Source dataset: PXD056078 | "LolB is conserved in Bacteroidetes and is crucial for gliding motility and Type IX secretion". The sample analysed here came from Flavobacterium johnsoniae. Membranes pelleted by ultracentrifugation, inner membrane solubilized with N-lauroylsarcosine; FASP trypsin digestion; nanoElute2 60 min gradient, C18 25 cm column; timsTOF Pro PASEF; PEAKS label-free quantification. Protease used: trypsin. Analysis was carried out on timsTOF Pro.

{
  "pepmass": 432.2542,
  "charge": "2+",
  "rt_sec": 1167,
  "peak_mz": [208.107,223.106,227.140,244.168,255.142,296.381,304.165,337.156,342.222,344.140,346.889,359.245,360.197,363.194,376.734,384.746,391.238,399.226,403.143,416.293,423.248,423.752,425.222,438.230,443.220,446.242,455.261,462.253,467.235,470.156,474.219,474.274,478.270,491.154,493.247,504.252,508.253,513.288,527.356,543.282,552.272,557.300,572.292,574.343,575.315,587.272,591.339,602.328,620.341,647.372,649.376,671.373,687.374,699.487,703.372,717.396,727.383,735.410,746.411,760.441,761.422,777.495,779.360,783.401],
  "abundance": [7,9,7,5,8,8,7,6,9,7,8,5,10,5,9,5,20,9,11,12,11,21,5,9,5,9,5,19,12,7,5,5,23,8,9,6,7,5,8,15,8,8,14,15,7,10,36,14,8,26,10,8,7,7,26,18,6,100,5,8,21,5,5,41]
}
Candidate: KSGISFPK
Probability correct: 99%
Mods: none; Calculated monoisotopic mass: 862.4913 Da; Error: +3.0 ppm; Bond coverage: 5 of 7; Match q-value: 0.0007; Neutral mass: 862.494 Da
What each peak is: y2 at 244.168 | y3 at 391.238 | y4 at 478.270 | y7 at 735.410 | b6 at 620.341 | b7 at 717.396 | y2-NH3 at 227.140 | b5-H2O at 455.261 | b6-H2O at 602.328 | prec-H2O^2 at 423.248